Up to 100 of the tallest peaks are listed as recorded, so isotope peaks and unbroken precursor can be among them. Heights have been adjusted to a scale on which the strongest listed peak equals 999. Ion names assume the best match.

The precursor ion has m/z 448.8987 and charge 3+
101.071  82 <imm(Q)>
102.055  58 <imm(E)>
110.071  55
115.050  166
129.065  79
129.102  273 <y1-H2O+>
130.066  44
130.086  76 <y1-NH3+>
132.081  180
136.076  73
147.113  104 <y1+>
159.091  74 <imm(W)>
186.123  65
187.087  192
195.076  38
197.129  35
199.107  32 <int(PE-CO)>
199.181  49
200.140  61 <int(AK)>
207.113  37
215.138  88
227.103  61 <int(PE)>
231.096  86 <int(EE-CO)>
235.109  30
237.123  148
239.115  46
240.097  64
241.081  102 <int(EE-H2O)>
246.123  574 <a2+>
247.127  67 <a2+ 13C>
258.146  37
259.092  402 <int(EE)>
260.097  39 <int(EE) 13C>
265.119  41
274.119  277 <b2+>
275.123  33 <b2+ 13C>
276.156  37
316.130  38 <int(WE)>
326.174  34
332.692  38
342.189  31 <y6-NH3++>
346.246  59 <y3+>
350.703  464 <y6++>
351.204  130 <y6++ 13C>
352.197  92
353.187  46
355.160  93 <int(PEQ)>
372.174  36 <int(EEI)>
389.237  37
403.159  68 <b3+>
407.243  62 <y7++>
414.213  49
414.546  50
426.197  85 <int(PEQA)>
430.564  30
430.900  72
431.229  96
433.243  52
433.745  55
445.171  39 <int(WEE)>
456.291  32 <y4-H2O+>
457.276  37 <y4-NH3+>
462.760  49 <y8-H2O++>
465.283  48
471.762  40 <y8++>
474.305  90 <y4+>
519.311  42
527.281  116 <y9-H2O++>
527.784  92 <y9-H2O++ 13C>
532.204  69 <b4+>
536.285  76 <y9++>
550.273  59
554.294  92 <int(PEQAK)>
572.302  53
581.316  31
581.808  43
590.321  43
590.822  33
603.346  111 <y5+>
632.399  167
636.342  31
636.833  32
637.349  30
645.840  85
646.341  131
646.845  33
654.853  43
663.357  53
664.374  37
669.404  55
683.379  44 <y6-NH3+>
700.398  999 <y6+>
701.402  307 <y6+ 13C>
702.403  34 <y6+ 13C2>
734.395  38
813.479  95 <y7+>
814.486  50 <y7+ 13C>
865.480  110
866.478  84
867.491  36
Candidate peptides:
#1 SWEEIPEQAKK [0.99]
Modified residues: none
Elemental formula: C60H93N15O20
Calculated monoisotopic mass: 1343.6721 Da
Matched intensity: 63%
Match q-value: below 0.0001
Protein: Adenylosuccinate synthetase (purA, B2UPQ6)
Observed mass: 1343.674 Da
Residues the ladder does not order: S1-W2, A9-K10

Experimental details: Species sampled: Akkermansia muciniphila ATCC BAA-835. Conditions of this sample: strain: MucT (ATCC BAA-835); material: cells; medium: basal medium; treatment: vehicle control; time: 12 h. The peptides result from digestion with trypsin. Instrument and fragmentation method: Orbitrap Exploris 480, HCD.